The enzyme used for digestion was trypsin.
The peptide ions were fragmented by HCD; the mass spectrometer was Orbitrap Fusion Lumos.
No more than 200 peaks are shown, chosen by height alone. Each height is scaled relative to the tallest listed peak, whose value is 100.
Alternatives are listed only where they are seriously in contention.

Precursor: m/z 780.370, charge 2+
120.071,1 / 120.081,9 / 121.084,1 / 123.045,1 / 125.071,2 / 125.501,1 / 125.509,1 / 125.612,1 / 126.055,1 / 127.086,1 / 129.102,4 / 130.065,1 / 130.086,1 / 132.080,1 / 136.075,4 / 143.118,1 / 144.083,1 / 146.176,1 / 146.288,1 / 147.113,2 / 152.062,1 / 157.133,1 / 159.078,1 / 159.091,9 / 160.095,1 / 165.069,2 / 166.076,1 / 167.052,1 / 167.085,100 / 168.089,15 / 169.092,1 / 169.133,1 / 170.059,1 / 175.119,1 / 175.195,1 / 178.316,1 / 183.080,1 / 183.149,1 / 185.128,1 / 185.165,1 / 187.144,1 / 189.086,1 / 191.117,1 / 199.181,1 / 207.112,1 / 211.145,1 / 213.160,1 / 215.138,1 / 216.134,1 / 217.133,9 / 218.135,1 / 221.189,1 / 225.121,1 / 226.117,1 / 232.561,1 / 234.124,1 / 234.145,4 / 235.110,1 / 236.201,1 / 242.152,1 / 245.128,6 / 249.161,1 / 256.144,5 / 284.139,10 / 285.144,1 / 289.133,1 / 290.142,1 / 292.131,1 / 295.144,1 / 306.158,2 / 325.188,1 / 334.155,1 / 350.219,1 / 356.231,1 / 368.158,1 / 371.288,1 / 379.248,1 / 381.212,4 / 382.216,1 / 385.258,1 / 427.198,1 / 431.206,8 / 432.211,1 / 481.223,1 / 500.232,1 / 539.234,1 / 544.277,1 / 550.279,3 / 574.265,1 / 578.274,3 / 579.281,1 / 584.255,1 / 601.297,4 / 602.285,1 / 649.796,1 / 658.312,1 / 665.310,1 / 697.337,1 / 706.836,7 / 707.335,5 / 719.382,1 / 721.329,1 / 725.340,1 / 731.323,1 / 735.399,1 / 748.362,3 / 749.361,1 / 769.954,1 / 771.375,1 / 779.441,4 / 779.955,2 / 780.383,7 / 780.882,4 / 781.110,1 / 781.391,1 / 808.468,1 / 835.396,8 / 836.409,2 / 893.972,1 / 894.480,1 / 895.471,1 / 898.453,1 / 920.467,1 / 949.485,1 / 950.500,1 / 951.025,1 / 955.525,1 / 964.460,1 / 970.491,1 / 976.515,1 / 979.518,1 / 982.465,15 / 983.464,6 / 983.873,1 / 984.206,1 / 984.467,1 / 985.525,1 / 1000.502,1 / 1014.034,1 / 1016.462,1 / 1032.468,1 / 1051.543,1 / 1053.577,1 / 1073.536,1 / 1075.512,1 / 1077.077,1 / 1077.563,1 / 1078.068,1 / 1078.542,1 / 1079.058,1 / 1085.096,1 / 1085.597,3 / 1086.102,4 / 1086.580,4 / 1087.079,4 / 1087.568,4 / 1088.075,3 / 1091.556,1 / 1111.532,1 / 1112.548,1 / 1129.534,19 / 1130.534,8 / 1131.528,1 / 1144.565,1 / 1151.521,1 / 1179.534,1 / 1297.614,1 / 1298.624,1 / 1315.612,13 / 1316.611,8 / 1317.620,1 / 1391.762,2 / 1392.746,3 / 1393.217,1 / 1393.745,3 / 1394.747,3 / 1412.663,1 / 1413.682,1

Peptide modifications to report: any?
Modifications to report: none.

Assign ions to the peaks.
120.08 immonium F; 121.08 immonium F isotope; 129.10 y(1)-H2O; 130.09 y(1)-NH3; 136.08 immonium Y; 147.11 y(1); 159.09 immonium W; 160.10 immonium W isotope; 216.13 y(2)-H2O; 217.13 a(2); 218.14 a(2) isotope; 234.15 y(2); 245.13 b(2); 256.14 int. PW-CO; 284.14 int. PW; 285.14 int. PW isotope; 292.13 int. SFG; 295.14 int. FF; 306.16 int. WF-CO; 334.16 int. WF; 368.16 int. FGY; 381.21 y(3); 382.22 y(3) isotope; 431.21 b(3); 432.21 b(3) isotope; 481.22 int. WFF; 544.28 y(4); 550.28 a(4); 578.27 b(4); 579.28 b(4) isotope; 601.30 y(5); 649.80 y(10)-NH3 2+; 658.31 y(10) 2+; 665.31 int. PWFFS; 706.84 y(11) 2+; 707.34 y(11) 2+ isotope; 725.34 b(5); 748.36 y(6); 749.36 y(6) isotope; 835.40 y(7); 964.46 y(8)-H2O; 982.47 y(8); 983.46 y(8) isotope; 984.47 y(8) 2nd isotope; 1016.46 b(8); 1111.53 y(9)-H2O; 1129.53 y(9); 1130.53 y(9) isotope; 1179.53 b(9); 1315.61 y(10); 1316.61 y(10) isotope; 1317.62 y(10) 2nd isotope; 1412.66 y(11)

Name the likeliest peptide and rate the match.
1) FPWFFSFGYFSK - very high, 99%